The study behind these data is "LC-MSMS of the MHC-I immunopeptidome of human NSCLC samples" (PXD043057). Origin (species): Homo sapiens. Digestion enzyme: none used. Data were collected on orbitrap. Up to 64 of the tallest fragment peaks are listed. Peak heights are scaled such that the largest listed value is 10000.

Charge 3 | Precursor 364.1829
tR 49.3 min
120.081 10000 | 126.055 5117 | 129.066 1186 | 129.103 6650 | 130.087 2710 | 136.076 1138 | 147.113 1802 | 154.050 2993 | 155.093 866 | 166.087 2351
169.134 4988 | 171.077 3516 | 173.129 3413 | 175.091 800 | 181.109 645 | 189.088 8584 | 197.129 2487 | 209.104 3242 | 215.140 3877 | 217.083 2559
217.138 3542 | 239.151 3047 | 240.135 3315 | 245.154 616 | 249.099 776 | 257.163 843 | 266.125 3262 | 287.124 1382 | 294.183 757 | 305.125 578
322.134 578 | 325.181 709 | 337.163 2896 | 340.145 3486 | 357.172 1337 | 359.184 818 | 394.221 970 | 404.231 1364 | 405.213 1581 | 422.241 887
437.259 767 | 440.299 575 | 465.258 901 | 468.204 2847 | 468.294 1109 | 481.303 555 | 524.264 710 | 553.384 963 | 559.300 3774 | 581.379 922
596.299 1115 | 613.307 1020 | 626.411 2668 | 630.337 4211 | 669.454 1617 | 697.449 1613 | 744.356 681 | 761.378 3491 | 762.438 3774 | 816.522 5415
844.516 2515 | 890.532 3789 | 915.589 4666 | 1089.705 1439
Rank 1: SEIMAHQKF (0.99)
PTMs: none
Precursor error: -0.8 ppm
Explained intensity: 34%
Bond coverage: 7 of 8
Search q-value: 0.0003
From protein: E3 ubiquitin-protein ligase UBR1 (UBR1, Q8IWV7)
Location: 305-313
Measured neutral mass: 1089.527 Da
What each peak is:
mz,ion
166.087,y1
294.183,y2
422.241,y3
559.300,y4
630.337,y5
761.378,y6
217.083,b2
404.231,y3-H2O
405.213,y3-NH3
613.307,y5-NH3
744.356,y6-NH3
189.088,a2
337.163,AHQ internal
340.145,MAH internal
394.221,HQK internal
465.258,AHQK internal
468.204,MAHQ internal
120.081,Imm-F